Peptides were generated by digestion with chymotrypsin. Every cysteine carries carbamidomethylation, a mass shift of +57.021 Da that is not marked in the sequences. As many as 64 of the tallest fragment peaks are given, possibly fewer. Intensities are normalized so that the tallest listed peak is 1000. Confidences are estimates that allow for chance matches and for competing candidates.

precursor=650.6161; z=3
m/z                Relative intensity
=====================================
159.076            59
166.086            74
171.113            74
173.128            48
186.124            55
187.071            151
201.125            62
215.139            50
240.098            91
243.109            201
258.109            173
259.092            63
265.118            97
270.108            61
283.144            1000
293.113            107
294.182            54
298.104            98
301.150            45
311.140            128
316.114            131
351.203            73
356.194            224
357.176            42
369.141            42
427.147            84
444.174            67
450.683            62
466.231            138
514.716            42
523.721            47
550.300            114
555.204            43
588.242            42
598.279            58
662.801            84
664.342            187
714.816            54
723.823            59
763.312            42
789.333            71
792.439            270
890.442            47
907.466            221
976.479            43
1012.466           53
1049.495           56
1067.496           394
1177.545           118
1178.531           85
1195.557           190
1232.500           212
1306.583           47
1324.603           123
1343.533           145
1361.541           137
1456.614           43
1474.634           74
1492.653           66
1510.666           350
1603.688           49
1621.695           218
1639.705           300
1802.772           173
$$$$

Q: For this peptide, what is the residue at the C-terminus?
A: Phenylalanine, written F.

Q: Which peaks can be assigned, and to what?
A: {"159.076": "int(EG-CO)", "166.086": "y1+", "187.071": "int(EG)", "240.098": "int(EQ-H2O)", "258.109": "int(EQ)", "259.092": "int(EE)", "265.118": "int(YE-CO)", "283.144": "a2+", "293.113": "int(YE)", "298.104": "int(EGE-H2O)", "311.140": "b2+", "316.114": "int(EGE)", "444.174": "int(GEEQ)", "550.300": "y4+", "598.279": "y9++", "662.801": "y10++", "664.342": "y5+", "792.439": "y6+", "890.442": "y7-NH3+", "907.466": "y7+", "1049.495": "y8-H2O+", "1067.496": "y8+", "1177.545": "y9-H2O+", "1178.531": "y9-NH3+", "1195.557": "y9+", "1306.583": "y10-H2O+", "1324.603": "y10+", "1492.653": "y12-H2O+", "1510.666": "y12+", "1621.695": "y13-H2O+", "1639.705": "y13+", "1802.772": "y14+"}

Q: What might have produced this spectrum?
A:
1. FYEGEEQCDKNRDIF: confident